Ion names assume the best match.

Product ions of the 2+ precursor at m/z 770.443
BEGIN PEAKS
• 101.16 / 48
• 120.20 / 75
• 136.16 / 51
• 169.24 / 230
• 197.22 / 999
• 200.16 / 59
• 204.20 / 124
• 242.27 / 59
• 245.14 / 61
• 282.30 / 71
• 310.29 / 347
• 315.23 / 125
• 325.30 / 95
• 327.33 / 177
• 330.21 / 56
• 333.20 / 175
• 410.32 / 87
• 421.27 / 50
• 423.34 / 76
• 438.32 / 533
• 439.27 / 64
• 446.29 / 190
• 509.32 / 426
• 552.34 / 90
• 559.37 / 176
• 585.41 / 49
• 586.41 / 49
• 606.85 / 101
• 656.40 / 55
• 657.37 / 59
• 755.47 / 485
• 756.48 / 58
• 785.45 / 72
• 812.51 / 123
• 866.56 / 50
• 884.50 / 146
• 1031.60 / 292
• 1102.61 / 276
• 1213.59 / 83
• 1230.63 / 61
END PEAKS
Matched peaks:
mz,ion
204.20,y2
333.20,y3
446.29,y4
559.37,y5
755.47,y7
884.50,y8
1031.60,y9
1102.61,y10
1230.63,y11
197.22,b2
310.29,b3
438.32,b4
509.32,b5
656.40,b6
785.45,b7
315.23,y3-H2O
866.56,y8-H2O
1213.59,y11-NH3
606.85,y11-H2O 2+
421.27,b4-NH3
169.24,a2
282.30,a3
410.32,a4
120.20,Imm-F
439.27,b4 M+1
756.48,y7 M+1
Candidate peptides:
1) [Delta:H(2)C(2)]-LGIQAFEPVLIEGK (highly likely, 90%)
Share of listed intensity explained: 84%
Cleavages seen: 10 of 13
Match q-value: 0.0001
Residues the ladder does not order: L1-G2, P8-V9, G13-K14

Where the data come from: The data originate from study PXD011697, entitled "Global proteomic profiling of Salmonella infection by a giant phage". Taxonomy: Salmonella phage SPN3US. Recorded for this sample: material: cells; medium: M9CA medium with glucose. The protease used was trypsin. Spectra from Orbitrap Fusion Lumos. Fragment m/z values are accurate only to about 0.5.